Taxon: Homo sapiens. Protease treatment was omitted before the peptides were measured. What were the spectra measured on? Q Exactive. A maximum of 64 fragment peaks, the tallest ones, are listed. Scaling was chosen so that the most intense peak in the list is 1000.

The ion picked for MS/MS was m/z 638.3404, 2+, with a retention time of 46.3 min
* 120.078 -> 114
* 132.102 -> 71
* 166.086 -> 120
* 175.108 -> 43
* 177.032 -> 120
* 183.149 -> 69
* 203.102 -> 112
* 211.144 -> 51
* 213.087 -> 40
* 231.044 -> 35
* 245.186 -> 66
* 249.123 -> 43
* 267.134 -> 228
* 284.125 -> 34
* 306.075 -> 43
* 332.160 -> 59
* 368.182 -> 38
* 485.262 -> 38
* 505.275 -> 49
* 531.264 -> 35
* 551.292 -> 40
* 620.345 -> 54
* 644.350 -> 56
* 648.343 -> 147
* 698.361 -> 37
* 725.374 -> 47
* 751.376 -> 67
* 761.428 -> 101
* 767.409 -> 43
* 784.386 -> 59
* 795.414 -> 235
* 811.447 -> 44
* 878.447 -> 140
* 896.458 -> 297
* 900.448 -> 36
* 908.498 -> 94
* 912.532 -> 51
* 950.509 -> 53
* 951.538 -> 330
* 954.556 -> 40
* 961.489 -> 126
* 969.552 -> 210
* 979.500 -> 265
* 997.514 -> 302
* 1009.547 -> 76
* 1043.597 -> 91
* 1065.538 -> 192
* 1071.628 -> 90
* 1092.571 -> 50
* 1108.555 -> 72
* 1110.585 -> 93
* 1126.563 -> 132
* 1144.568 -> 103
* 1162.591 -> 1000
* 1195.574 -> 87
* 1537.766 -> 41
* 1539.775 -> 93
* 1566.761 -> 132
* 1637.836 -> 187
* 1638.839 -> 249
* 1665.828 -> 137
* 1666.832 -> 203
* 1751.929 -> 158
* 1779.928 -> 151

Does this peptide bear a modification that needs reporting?
No modification to report.

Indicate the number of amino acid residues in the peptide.
11 amino acid residues.

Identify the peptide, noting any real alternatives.
IPDAKHVFTTF (firm)

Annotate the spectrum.
120.08: immonium F, 166.09: y1+, 183.15: a2+, 211.14: b2+, 249.12: y2-H2O+, 267.13: y2+, 284.13: internal PDA, 368.18: y3+, 505.28: b9++, 644.35: b6-H2O+, 648.34: internal PDAKHV, 751.38: y6+, 761.43: b7+, 908.50: b8+, 950.51: y8+, 1009.55: b9+, 1065.54: y9+, 1110.59: b10+, 1144.57: y10-H2O+, 1162.59: y10+

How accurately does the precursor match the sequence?
The theoretical value, m/z 638.3402, yields a relative error of +0.3 ppm.

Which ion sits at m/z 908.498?
The ion b8+ accounts for m/z 908.498: the first 8 residues (IPDAKHVF), charge 1+.